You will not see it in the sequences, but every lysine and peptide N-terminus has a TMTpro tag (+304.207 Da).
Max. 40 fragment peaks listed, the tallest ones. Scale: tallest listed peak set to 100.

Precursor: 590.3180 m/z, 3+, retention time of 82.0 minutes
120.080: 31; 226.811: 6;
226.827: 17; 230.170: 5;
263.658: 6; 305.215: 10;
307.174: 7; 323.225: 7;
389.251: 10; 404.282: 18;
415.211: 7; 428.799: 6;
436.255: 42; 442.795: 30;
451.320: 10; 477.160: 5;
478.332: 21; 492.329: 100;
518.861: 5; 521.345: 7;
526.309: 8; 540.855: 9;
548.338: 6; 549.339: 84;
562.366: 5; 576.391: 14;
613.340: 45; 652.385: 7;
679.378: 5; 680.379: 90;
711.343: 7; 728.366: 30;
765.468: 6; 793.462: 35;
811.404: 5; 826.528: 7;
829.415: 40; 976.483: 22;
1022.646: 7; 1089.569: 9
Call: MIMLFTN[+0.9840]SHTIR (almost certain)
Mods: deamidation on N7
Chemical formula: C72[13C]7H130N18[15N]2O21S2
Error: -0.8 ppm
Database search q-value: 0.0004
Precursor neutral mass: 1767.932 Da
Marked peaks:
- 120.080: Imm-F
- 263.658: y4++
- 305.215: tag ion
- 307.174: y5++
- 389.251: y3
- 415.211: y7++
- 436.255: b1
- 521.345: a2
- 526.309: y4
- 549.339: b2
- 613.340: y5
- 652.385: a3
- 680.379: b3
- 711.343: y6-NH3
- 728.366: y6
- 765.468: a4
- 793.462: b4
- 811.404: y7-H2O
- 829.415: y7
- 976.483: y8
- 1089.569: y9

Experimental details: The protease used was trypsin. MS instrument: Orbitrap Fusion Lumos.